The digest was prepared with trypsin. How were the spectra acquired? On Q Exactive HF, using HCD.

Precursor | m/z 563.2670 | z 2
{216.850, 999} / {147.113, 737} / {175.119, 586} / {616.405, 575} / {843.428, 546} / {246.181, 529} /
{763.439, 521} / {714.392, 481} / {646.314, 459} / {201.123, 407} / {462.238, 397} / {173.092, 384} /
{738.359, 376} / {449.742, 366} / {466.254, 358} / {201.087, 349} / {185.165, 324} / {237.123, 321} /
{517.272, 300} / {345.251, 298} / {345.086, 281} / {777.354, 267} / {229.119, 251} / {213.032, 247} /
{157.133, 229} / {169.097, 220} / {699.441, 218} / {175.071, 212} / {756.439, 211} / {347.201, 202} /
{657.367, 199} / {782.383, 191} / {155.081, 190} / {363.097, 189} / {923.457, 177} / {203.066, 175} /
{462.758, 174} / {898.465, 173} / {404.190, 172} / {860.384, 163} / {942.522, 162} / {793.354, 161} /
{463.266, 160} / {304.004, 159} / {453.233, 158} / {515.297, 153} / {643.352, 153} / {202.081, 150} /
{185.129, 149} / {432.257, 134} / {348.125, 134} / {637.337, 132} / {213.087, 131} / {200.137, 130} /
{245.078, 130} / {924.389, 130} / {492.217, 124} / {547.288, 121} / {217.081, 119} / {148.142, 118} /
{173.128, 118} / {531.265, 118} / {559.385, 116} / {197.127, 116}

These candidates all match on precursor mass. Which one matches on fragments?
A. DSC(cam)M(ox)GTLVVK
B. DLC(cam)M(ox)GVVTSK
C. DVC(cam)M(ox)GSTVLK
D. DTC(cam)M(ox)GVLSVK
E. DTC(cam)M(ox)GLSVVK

Choose A, DSC(cam)M(ox)GTLVVK.

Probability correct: 99%
Annotation:
147.11 y(1)
175.07 a(2)
203.07 b(2)
246.18 y(2)
345.09 b(3)-H2O
345.25 y(3)
363.10 b(3)
453.23 y(8)-H2O²⁺
462.24 y(8)²⁺
531.27 prec-CH4SO²⁺
559.39 y(5)
616.41 y(6)
699.44 y(7)-CH4SO
763.44 y(7)